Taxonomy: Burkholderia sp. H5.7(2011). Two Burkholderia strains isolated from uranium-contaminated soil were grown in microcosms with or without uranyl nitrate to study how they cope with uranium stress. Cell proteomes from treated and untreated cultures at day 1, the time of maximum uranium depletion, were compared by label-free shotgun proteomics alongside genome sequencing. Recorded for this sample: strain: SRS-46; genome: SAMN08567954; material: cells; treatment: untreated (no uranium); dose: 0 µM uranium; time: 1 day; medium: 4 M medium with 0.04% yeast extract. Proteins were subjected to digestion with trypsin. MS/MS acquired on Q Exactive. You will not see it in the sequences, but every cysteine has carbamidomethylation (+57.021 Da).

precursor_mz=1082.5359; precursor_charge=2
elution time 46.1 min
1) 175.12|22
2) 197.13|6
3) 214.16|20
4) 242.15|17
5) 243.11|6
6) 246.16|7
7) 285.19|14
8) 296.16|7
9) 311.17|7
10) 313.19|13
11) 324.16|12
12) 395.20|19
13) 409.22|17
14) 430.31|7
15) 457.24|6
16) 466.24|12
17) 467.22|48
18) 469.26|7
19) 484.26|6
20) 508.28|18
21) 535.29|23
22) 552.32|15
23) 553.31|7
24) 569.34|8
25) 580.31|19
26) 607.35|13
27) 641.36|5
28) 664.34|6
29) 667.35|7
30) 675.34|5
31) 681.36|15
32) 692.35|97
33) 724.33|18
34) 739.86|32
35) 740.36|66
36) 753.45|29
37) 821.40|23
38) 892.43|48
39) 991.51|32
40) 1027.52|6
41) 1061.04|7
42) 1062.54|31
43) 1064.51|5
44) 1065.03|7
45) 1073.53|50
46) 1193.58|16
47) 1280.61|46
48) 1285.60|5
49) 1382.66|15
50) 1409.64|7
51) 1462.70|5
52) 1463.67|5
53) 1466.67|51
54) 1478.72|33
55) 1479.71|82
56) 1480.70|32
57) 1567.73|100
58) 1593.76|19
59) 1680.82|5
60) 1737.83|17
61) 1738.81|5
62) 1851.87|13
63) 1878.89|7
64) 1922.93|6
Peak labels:
y(1)+	175.12
a(2)+	214.16
b(2)+	242.15
int. ANG	243.11
y(2)+	246.16
a(3)+	285.19
b(3)-NH3+	296.16
b(3)+	313.19
y(3)+	409.22
b(5)-H2O+	466.24
b(5)-NH3+	467.22
b(5)+	484.26
b(6)-NH3+	580.31
y(5)-NH3+	675.34
b(7)-NH3+	681.36
y(5)+	692.35
y(6)+	821.40
y(7)+	892.43
y(8)+	991.51
y(9)+	1062.54
parent-H2O++	1073.53
y(10)+	1193.58
y(11)+	1280.61
y(12)+	1409.64
y(13)+	1466.67
y(14)+	1567.73
y(15)+	1680.82
y(16)+	1737.83
b(17)-NH3+	1738.81
y(17)+	1851.87
y(18)+	1922.93
Top candidate: QLANGITGESMAVAEPWYAR (almost certain, 99%)
Mods: none
Chemical formula: C95H146N26O30S
Intensity explained: 59%
Bond coverage: 17 of 19